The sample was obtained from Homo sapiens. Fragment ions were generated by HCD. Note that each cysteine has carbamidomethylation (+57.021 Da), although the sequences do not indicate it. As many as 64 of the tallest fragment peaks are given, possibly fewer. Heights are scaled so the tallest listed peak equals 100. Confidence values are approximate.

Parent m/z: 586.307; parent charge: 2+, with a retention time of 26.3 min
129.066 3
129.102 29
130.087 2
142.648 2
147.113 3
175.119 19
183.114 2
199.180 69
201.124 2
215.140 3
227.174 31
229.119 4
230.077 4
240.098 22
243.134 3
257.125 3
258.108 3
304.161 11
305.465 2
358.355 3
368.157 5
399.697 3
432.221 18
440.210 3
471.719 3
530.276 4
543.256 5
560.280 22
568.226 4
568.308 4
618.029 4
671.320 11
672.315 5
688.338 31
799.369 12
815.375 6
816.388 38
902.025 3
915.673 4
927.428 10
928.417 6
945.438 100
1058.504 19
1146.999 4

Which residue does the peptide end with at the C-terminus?
That is arginine (R).

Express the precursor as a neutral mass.
M = (m/z − 1.00728) × 2 = 1170.599 Da.

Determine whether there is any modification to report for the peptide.
No, nothing to report.

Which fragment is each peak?
175.119 = y1, 199.180 = a2, 215.140 = internal LE-CO, 227.174 = b2, 240.098 = internal EQ-H2O, 243.134 = internal LE, 257.125 = internal QQ, 258.108 = internal EQ, 304.161 = y2, 399.697 = y6-H2O²⁺, 432.221 = y3, 543.256 = y4-NH3, 560.280 = y4, 671.320 = y5-NH3, 688.338 = y5, 799.369 = y6-NH3, 816.388 = y6, 927.428 = y7-H2O, 928.417 = y7-NH3, 945.438 = y7

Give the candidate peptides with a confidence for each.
{"ILEQQQQER": "99%"}

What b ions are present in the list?
b2.

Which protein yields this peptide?
Zinc finger protein 277 (ZNF277, Q9NRM2), residues 158 to 166.

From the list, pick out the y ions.
y1, y2, y3, y4, y5, y6 and y7.

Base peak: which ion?
The signal at m/z 945.438 is annotated y7: the last 7 residues (EQQQQER), charge 1+.